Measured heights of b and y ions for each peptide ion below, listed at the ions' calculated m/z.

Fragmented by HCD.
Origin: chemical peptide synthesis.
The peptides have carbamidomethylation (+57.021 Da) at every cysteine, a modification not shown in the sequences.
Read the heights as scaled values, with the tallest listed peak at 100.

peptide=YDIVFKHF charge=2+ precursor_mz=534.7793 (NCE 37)
> 166.086|8 y1
> 279.098|49 b2
> 303.145|100 y2
> 339.192|2 y5++
> 392.182|10 b3
> 395.734|2 y6++
> 431.240|18 y3
> 578.309|23 y4
> 677.377|21 y5
> 790.461|7 y6
> 905.488|6 y7

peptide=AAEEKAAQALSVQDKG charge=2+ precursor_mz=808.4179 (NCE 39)
> 143.081|100 b2
> 204.134|76 y2
> 272.124|57 b3
> 319.161|51 y3
> 401.167|30 b4
> 435.719|5 b9++
> 447.220|34 y4
> 529.262|26 b5
> 546.288|25 y5
> 600.299|51 b6
> 633.320|37 y6
> 671.336|25 b7
> 746.404|15 y7
> 799.394|16 b8
> 817.441|20 y8
> 870.432|21 b9
> 945.500|7 y9
> 983.516|6 b10
> 1016.537|14 y10
> 1070.548|8 b11
> 1087.574|18 y11
> 1215.669|5 y12

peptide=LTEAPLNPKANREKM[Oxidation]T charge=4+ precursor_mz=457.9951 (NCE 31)
> 120.066|3 y1
> 215.139|24 b2
> 267.101|5 y2
> 344.182|1 b3
> 364.194|2 y9+++
> 395.196|2 y3
> 402.208|2 y10+++
> 415.219|2 b4
> 439.903|1 y11+++
> 472.254|100 y12+++
> 495.933|27 y13+++
> 497.261|6 y8++
> 512.271|5 b5
> 545.787|44 y9++
> 572.630|2 y15+++
> 602.809|35 y10++
> 625.356|1 b6
> 659.351|19 y11++
> 707.877|95 y12++
> 743.396|57 y13++
> 794.383|2 y6
> 807.917|6 y14++
> 865.420|5 y7
> 1090.567|8 y9
> 1204.610|1 y10

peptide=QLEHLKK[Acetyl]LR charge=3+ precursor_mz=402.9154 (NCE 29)
> 175.119|27 y1
> 229.658|8 y3++
> 242.150|1 b2
> 288.203|37 y2
> 293.705|29 y4++
> 350.247|37 y5++
> 418.777|94 y6++
> 458.309|100 y3
> 483.298|47 y7++
> 539.840|21 y8++
> 586.404|93 y4
> 621.336|1 b5
> 699.488|50 y5
> 749.430|3 b6
> 836.547|3 y6

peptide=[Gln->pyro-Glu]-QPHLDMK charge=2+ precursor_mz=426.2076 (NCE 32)
> 147.113|40 y1
> 209.092|10 b2
> 278.153|67 y2
> 287.635|2 b5++
> 322.165|9 y5++
> 346.151|45 b3
> 370.692|1 y6++
> 393.180|11 y3
> 459.235|15 b4
> 506.264|11 y4
> 574.262|100 b5
> 643.323|8 y5
> 705.302|4 b6

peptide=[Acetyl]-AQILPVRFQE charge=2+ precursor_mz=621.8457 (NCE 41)
> 148.060|2 y1
> 242.114|100 b2
> 355.198|18 b3
> 388.208|2 y6++
> 579.289|5 y4
> 678.357|4 y5
> 775.410|73 y6
> 888.494|23 y7
> 1001.578|8 y8

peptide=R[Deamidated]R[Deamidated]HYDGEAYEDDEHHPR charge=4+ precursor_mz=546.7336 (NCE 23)
> 272.172|14 y2
> 273.648|4 y4++
> 338.170|11 y5++
> 365.667|8 b5++
> 394.178|1 b6++
> 395.683|7 y6++
> 399.836|25 y9+++
> 409.231|11 y3
> 423.515|20 y10+++
> 452.236|1 b3
> 453.197|16 y7++
> 458.699|13 b7++
> 485.536|3 y12+++
> 494.218|4 b8++
> 517.718|65 y8++
> 575.749|1 b9++
> 578.233|5 y14+++
> 599.250|100 y9++
> 623.919|11 y15+++
> 634.768|83 y10++
> 638.254|1 b15+++
> 670.605|4 b16+++
> 675.332|1 y5
> 676.281|4 y16+++
> 699.289|8 y11++
> 727.800|23 y12++
> 755.297|1 b12++
> 785.314|8 y13++
> 905.386|2 y7
> 916.391|2 b7
> 987.428|4 b8

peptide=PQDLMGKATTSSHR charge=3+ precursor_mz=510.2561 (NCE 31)
> 175.119|33 y1
> 226.119|44 b2
> 294.148|4 y5++
> 312.178|3 y2
> 341.146|37 b3
> 344.672|7 y6++
> 380.191|9 y7++
> 399.210|14 y3
> 421.215|10 b8++
> 444.238|10 y8++
> 454.230|28 b4
> 471.739|3 b9++
> 472.749|24 y9++
> 486.242|44 y4
> 538.269|21 y10++
> 585.270|10 b5
> 587.290|83 y5
> 594.811|15 y11++
> 642.292|4 b6
> 652.325|75 y12++
> 688.337|82 y6
> 716.354|47 y13++
> 759.374|100 y7
> 770.387|7 b7
> 887.469|9 y8
> 944.491|24 y9

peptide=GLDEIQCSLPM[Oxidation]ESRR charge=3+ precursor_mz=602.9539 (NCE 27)
> 171.113|16 b2
> 175.119|1 y1
> 286.140|11 b3
> 396.195|4 y6++
> 415.182|10 b4
> 452.737|2 y7++
> 496.253|6 y8++
> 528.266|3 b5
> 576.268|23 y9++
> 640.298|60 y10++
> 696.840|39 y11++
> 761.361|28 y12++
> 818.875|100 y13++

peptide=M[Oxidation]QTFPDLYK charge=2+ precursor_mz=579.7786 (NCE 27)
> 147.113|17 y1
> 276.101|53 b2
> 310.176|21 y2
> 318.174|7 y5++
> 377.149|20 b3
> 423.260|18 y3
> 524.217|5 b4
> 538.287|7 y4
> 635.340|83 y5
> 736.297|2 b6
> 782.408|53 y6
> 849.381|5 b7
> 883.456|100 y7
> 1011.515|8 y8

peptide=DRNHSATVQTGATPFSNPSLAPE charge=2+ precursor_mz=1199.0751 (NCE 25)
> 245.113|8 y2
> 316.150|2 y3
> 386.178|1 b3
> 523.237|2 b4
> 610.269|2 b5
> 613.319|8 y6
> 681.306|3 b6
> 782.354|1 b7
> 814.394|3 y8
> 881.422|6 b8
> 892.919|10 b17++
> 941.446|2 b18++
> 984.962|6 b19++
> 1009.481|3 b9
> 1041.504|25 b20++
> 1058.515|8 y10
> 1077.022|100 b21++
> 1110.529|2 b10
> 1125.549|3 b22++
> 1141.562|3 y22++
> 1159.563|1 y11
> 1238.587|3 b12
> 1339.635|4 b13